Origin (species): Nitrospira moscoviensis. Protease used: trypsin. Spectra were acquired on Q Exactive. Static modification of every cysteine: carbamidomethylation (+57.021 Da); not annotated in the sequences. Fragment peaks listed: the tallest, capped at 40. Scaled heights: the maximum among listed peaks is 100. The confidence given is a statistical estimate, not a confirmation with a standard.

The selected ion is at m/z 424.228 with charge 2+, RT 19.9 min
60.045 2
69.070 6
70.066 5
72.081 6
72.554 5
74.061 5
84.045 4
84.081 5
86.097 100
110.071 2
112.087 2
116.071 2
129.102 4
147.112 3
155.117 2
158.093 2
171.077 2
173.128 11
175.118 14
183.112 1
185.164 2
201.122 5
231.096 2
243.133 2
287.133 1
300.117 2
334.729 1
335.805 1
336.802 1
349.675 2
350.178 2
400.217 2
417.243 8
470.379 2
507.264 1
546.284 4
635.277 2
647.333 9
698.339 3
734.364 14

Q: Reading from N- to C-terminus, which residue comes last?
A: R = arginine.

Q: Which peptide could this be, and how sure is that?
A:
- ISTELER, 99%

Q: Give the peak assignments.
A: L/I immonium at 86.097 | y1 at 175.118 | y6 at 734.364 | a2 at 173.128 | y5 at 647.333 | y3 at 417.243 | b2 at 201.122 | T immonium at 74.061 | E-H2O immonium at 84.045 | y4 at 546.284 | y3-NH3 at 400.217 | internal TE at 231.096 | internal EL at 243.133 | y1-NH3 at 158.093 | R-NH3 immonium at 112.087 | S immonium at 60.045 | b2-H2O at 183.112 | y2-NH3 at 287.133